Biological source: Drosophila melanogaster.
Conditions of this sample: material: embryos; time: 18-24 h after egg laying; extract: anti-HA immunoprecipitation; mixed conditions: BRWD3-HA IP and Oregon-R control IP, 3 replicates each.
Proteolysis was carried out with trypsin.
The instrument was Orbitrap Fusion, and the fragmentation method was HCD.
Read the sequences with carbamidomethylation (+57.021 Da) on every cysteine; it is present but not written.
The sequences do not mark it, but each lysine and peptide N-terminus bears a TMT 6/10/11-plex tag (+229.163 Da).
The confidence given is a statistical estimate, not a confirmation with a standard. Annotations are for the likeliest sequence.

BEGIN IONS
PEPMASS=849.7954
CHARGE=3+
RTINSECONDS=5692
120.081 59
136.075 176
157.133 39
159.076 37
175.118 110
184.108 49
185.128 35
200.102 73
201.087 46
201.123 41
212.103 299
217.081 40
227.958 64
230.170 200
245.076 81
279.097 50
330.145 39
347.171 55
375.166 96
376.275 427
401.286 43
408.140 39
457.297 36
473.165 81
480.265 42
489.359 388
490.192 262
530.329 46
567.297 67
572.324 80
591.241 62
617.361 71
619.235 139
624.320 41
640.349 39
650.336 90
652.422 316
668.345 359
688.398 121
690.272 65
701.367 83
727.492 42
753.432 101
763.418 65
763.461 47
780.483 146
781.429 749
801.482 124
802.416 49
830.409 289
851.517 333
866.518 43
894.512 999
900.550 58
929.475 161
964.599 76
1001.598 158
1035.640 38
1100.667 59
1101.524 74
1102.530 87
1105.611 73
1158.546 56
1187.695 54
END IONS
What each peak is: 376.275 [y1] | 489.359 [y2] | 652.422 [y3] | 780.483 [y4] | 851.517 [y5] | 964.599 [y6] | 1035.640 [y7] | 480.265 [b2] | 567.297 [b3] | 668.345 [b4] | 781.429 [b5] | 894.512 [b6] | 1105.611 [b8] | 763.461 [y4-NH3] | 650.336 [b4-H2O] | 763.418 [b5-H2O] | 640.349 [a4] | 753.432 [a5] | 866.518 [a6] | 157.133 [int(AI-CO)] | 184.108 [int(PN-CO)] | 185.128 [int(AI)] | 200.102 [int(AQ)] | 201.087 [int(EA)] | 212.103 [int(PN)] | 217.081 [int(DE-CO)] | 245.076 [int(DE)] | 279.097 [int(YD)] | 375.166 [int(PNY)] | 408.140 [int(YDE)] | 490.192 [int(PNYD)] | 619.235 [int(PNYDE)] | 690.272 [int(PNYDEA)] | 136.075 [imm(Y)] | 230.170 [tag ion]
Peptide: SYSTLLPNYDEAIAQYLK (firm)
Mass error: -1.2 ppm
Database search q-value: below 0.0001